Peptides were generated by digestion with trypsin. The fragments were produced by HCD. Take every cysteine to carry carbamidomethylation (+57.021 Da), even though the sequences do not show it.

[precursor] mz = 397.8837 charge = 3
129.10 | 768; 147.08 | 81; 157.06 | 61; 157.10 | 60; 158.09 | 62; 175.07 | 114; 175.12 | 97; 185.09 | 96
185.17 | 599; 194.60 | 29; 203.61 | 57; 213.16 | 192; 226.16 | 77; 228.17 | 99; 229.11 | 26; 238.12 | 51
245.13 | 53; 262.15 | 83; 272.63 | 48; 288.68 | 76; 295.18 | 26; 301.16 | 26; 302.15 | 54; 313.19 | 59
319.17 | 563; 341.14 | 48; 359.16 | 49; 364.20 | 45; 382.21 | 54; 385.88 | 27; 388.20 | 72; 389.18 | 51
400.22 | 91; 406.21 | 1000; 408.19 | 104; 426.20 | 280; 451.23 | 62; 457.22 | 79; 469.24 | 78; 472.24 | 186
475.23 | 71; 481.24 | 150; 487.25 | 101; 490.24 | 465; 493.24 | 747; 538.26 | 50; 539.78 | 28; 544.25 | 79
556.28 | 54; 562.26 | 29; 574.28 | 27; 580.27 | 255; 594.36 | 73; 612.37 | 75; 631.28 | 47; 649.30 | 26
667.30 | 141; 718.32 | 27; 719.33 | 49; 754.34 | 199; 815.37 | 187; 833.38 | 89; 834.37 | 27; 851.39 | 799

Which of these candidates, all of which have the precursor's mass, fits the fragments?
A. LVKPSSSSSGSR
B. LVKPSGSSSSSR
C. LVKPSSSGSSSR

A: LVKPSSSSSGSR.

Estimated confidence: very strong
Assignments:
ion	m/z
y4	406.21
y9	851.39
y5	493.24
a2	185.17
y3	319.17
y10²⁺	490.24
y9²⁺	426.20
y6	580.27
y8	754.34
b2	213.16
y10-H2O²⁺	481.24
y7	667.30
SS internal	175.07
VK internal	228.17
y1	175.12
PS internal	185.09
KPSS internal	400.22
y9-H2O	833.38
y2	262.15
SS-CO internal	147.08
KP internal	226.16
b6	612.37
b6-H2O	594.36
y4-H2O	388.20
y5-H2O	475.23
y1-NH3	158.09
SS-H2O internal	157.06
PS-CO internal	157.10
KPS internal	313.19
y4²⁺	203.61
y3-NH3	302.15
y2-NH3	245.13
y4-NH3	389.18
y5-H2O²⁺	238.12
PSSS internal	359.16
y4-H2O²⁺	194.60
y6-H2O	562.26
y11²⁺	539.78
y3-H2O	301.16
KPS-H2O internal	295.18
y7-H2O	649.30